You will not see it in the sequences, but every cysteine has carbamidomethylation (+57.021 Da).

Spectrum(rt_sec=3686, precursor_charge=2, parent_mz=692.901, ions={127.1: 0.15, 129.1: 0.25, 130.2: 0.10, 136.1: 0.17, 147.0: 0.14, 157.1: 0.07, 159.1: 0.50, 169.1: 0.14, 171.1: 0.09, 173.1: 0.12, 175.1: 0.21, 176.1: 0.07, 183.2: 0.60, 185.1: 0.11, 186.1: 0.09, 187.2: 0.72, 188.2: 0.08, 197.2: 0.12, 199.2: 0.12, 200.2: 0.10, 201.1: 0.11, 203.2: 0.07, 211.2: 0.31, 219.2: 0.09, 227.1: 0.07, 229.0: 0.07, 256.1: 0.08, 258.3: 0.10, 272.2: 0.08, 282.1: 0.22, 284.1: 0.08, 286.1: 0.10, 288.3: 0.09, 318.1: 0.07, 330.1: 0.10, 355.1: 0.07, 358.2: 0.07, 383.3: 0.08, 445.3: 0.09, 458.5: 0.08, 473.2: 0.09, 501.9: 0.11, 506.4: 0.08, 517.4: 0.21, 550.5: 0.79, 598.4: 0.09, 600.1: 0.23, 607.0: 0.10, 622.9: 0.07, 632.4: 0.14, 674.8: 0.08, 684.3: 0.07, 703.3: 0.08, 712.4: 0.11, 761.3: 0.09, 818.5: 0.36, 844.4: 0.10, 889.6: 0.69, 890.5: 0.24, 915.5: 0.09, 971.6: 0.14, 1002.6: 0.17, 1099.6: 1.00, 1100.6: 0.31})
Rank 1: SVVPIAWDTLRK
Assignment confidence: very high, 99%
Also possible: n/a
Monoisotopic mass: 1383.7874 Da; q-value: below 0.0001; Protein match: 4-hydroxy-tetrahydrodipicolinate synthase (dapA, I7G0H6); Measured neutral mass: 1383.787 Da
Annotation: {"y(1)": 147.0, "y(4)": 517.4, "y(5)": 632.4, "y(6)": 818.5, "y(7)": 889.6, "y(7)(2+)": 445.3, "y(8)": 1002.6, "y(8)(2+)": 501.9, "y(9)": 1099.6, "y(9)(2+)": 550.5, "y(10)(2+)": 600.1, "b(2)": 187.2, "b(3)": 286.1, "b(4)": 383.3, "y(1)-H2O": 129.1, "b(2)-H2O": 169.1, "a(3)": 258.3, "a(4)": 355.1, "y(7) isotope": 890.5, "y(9) isotope": 1100.6}

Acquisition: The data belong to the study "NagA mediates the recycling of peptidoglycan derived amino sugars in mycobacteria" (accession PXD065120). Origin (species): Mycolicibacterium smegmatis. Conditions of this sample: material: whole cells; medium: Middlebrook 7H9; time: mid-exponential phase (OD600 0.8); genotype: nagA deletion mutant. Protease for the digest: trypsin. Data were collected on Orbitrap Fusion. Low-resolution MS/MS; allow 0.5 m/z on fragment masses.